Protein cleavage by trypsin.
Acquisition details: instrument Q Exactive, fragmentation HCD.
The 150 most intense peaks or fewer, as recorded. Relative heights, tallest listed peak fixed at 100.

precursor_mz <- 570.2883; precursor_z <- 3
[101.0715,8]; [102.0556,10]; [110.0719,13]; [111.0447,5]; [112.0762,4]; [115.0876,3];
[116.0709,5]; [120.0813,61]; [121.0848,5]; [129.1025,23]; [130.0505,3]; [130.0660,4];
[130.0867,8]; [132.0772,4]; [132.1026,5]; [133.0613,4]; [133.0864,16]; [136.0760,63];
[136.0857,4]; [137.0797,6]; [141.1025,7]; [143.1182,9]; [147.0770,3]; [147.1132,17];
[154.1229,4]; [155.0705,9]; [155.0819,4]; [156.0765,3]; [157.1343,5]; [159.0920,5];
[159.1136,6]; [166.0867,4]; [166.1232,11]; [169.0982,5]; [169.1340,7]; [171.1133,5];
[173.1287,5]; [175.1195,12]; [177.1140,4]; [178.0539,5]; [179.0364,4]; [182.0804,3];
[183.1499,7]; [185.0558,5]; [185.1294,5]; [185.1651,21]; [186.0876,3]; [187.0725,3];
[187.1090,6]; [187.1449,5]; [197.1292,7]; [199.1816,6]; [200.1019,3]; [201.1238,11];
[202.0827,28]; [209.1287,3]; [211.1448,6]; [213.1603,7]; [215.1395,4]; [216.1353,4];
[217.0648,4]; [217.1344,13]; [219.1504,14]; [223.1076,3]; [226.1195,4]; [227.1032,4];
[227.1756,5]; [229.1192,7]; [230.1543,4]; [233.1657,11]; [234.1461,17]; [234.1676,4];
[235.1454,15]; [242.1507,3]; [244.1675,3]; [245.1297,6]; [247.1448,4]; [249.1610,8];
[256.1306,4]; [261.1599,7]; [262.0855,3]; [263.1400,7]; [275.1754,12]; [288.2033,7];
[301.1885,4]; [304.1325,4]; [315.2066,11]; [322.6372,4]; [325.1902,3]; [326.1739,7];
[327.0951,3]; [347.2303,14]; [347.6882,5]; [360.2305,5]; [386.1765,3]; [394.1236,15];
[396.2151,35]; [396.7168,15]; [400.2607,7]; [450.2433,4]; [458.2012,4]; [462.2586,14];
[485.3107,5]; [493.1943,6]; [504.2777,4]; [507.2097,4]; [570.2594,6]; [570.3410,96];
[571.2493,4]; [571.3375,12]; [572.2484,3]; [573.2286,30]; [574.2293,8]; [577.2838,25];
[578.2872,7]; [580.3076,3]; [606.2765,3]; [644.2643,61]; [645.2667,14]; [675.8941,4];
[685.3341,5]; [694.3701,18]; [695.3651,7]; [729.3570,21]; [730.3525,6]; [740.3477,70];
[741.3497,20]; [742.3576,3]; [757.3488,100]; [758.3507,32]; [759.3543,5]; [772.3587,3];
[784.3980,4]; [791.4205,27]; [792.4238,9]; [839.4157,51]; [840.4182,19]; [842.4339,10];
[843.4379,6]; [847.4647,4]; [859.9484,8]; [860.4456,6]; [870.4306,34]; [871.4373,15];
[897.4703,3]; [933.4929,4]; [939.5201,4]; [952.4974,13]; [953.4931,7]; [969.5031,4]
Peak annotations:
y1	147.1132
y2	234.1461
y3	347.2303
y4	462.2586
y5	577.2838
y6	740.3477
y7	839.4157
y8	952.4974
b4	458.2012
b5	573.2286
b6	644.2643
b6(2+)	322.6372
b7	757.3488
b8	870.4306
b9	969.5031
y1-18	129.1025
y1-17	130.0867
y2-18	216.1353
b3-18(2+)	156.0765
b13-18(2+)	729.3570
a8	842.4339
int(AL-28)	157.1343
int(LS-28)	173.1287
int(AL)	185.1294
int(IV-28)	185.1651
int(GE)	187.0725
int(LI-28)	199.1816
int(LS)	201.1238
int(IV)	213.1603
int(LI)	227.1756
int(DL)	229.1192
int(VY-28)	235.1454
int(VY)	263.1400
int(YDD)	394.1236
int(VYDD)	493.1943
int(YDDL)	507.2097
immonium E	102.0556
immonium Y	136.0760
immonium Y 13C	137.0797
b5 13C	574.2293
y5 13C	578.2872
b6 13C	645.2667
y6 13C	741.3497
y6 13C2	742.3576
b7 13C	758.3507
b7 13C2	759.3543
y7 13C	840.4182
a8 13C	843.4379
b8 13C	871.4373
y8 13C	953.4931
Shortlist:
#1 DRGEDALIVYDDLSK	near certain, 99%
Modifications: none | Molecular formula: C73H117N19O28 | Matched intensity: 52% | Bond coverage: 11 of 14 | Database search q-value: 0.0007 | Order not fixed by the main ion series: D1-E4